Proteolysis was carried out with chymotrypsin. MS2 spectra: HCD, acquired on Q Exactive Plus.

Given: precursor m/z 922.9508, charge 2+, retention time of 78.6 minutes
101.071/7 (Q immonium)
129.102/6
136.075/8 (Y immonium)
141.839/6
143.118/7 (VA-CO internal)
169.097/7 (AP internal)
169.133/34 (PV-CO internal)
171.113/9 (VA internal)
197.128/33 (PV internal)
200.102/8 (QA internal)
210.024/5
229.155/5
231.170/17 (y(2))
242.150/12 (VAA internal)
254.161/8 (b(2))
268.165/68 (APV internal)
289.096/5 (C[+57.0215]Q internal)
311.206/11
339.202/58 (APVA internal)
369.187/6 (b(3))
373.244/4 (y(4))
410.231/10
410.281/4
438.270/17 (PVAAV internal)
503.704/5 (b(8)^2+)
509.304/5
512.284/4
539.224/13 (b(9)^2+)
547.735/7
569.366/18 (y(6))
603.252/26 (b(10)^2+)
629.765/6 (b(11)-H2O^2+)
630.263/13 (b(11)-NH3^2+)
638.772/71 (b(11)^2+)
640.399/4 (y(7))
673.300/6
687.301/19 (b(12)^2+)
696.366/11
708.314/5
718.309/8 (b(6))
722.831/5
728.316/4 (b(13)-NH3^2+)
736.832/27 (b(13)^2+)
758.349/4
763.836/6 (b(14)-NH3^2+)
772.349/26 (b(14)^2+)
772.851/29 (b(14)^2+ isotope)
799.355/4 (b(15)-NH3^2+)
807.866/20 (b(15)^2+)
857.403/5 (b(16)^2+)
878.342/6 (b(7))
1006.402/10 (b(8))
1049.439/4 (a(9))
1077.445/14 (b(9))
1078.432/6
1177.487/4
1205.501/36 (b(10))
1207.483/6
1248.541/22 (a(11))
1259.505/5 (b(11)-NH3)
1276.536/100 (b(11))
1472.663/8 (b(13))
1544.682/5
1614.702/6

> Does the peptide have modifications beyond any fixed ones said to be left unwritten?
Yep: carbamidomethylation on C7.

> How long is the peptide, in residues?
Number of residues: 17.

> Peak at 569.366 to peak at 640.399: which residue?
The spacing of 71.033 matches alanine (A), whose residue mass is 71.037.

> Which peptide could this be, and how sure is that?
{"RPDEGYC[+57.0215]QAQAPVAAVL": 0.99}

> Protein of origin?
TBC1 domain family member 10B (TBC1D10B, Q4KMP7), residues 439 to 455.

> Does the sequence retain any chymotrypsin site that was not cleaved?
missed=1; after Y6.

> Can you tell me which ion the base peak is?
m/z 1276.536 is identified as b(11), representing the first 11 residues (RPDEGYCQAQA), charge 1+.